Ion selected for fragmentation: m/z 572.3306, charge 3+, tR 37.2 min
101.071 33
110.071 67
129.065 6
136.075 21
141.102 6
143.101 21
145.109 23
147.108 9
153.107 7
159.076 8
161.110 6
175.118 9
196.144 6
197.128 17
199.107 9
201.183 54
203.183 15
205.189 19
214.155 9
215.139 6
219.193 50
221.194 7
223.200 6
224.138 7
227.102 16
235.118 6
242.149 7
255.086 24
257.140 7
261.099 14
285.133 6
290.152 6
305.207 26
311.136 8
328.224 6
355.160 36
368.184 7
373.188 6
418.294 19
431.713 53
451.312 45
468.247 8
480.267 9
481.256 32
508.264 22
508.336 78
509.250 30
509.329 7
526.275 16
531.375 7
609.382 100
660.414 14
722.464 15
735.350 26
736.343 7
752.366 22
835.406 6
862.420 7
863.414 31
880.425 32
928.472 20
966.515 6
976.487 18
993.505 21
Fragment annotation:
mz,ion
609.382,y3
508.336,y2
110.071,imm. H
431.713,b7-H2O++
451.312,y1
355.160,int. PEQ
101.071,a1
880.425,b7
509.250,b4-NH3
752.366,b6
508.264,b4-H2O
993.505,b8
976.487,b8-NH3
197.128,int. IT-H2O
526.275,b4
227.102,int. PE
722.464,y4
199.107,int. PE-CO
214.155,a2
159.076,int. TG
224.138,b2-H2O
862.420,b7-H2O
257.140,int. FH-CO
242.149,b2
285.133,int. FH
235.118,int. HP
215.139,int. IT
Proposed peptides:
1. QLFHPEQLITGK[+304.2054], highly likely, 90%
2. QIFHPEQLITGK[+304.2054], less likely, 10%
Mass alone cannot separate the I and L versions.
PTMs: an iTRAQ 8-plex tag on K12; Chemical formula: C72[13C]7H127N20[15N]O21; Calculated mass: 1713.9721 Da; Error: -1.2 ppm; Intensity explained: 56%; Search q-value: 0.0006

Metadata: Proteins were subjected to digestion with trypsin. Source instrument: Q Exactive.